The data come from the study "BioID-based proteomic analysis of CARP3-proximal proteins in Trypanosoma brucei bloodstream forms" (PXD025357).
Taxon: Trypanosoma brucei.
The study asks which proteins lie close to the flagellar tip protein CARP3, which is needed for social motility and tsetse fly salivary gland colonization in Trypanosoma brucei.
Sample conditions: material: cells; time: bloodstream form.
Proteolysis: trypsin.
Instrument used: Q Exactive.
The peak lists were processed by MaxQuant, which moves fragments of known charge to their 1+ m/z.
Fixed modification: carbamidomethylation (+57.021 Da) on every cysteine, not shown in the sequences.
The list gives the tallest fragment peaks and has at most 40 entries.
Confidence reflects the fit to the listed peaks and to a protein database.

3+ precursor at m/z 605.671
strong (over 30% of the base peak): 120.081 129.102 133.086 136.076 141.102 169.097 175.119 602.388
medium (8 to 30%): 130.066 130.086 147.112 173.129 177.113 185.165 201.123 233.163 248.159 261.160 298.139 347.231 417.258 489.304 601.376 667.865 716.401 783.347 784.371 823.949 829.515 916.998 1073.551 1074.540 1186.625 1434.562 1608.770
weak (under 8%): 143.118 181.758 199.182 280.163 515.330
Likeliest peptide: APSLIFIDEIDALGGKR - probable, 90%
Calculated mass: 1813.9938 Da | Bonds covered: 7 of 16 | Protein: Mitochondrial ATP-dependent zinc metallopeptidase, putative (Tb10.6k15.3030, Q38AK2) | Measured neutral mass: 1813.991 Da
Peak assignments: 120.08 imm F, 141.10 a2, 169.10 b2, 175.12 y1, 417.26 y4, 601.38 y6, 716.40 y7, 823.95 y15^2, 1073.55 y10, 1186.63 y11